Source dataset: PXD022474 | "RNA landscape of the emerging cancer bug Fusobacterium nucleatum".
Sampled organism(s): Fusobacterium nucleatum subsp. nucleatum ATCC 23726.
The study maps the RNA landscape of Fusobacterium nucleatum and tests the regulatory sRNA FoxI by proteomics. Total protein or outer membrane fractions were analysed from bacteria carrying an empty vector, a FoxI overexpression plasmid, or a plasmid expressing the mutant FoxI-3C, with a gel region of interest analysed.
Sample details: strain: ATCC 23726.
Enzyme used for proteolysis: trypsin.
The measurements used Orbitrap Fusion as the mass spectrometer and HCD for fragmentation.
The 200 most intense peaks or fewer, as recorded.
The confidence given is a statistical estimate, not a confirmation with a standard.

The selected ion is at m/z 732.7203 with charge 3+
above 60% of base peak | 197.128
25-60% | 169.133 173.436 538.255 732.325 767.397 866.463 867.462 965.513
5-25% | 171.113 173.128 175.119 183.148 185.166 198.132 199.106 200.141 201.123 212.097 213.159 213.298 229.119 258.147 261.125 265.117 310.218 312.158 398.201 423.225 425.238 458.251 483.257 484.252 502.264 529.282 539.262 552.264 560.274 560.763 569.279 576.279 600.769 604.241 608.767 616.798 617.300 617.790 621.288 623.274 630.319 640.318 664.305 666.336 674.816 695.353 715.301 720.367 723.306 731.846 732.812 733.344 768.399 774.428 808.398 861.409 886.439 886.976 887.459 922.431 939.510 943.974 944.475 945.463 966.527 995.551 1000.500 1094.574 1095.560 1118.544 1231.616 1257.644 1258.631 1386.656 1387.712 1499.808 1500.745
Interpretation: [+26.0157]-IGIDGSKLEYEVVTKDFEK (highly likely)
Modified residues: an acetaldehyde adduct on the N-terminus
Monoisotopic mass: 2195.1362 Da
Error: +1.3 ppm
Explained intensity: 46%
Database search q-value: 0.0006
Protein: Acetate kinase (ackA, D5RD19)
Location: 34-52
Organism: Fusobacterium nucleatum
Measured neutral mass: 2195.139 Da
Peak annotations: y3 423.225, y4 538.255, y5 666.336, y6 767.397, y7 866.463, y8 965.513, y9 1094.574, y10 1257.644, y11 1386.656, y16(2+) 943.974, y17(2+) 1000.500, b2 197.128, b3 310.218, b4 425.238, b9 939.510, b11 1231.616, b16(2+) 887.459, y2-H2O 258.147, a2 169.133, int(GI) 171.113, int(VT-CO) 173.128, int(VT) 201.123, int(ID) 229.119, b2 13C 198.132, y4 13C 539.262, y6 13C 768.399, y7 13C 867.462, y16(2+) 13C 944.475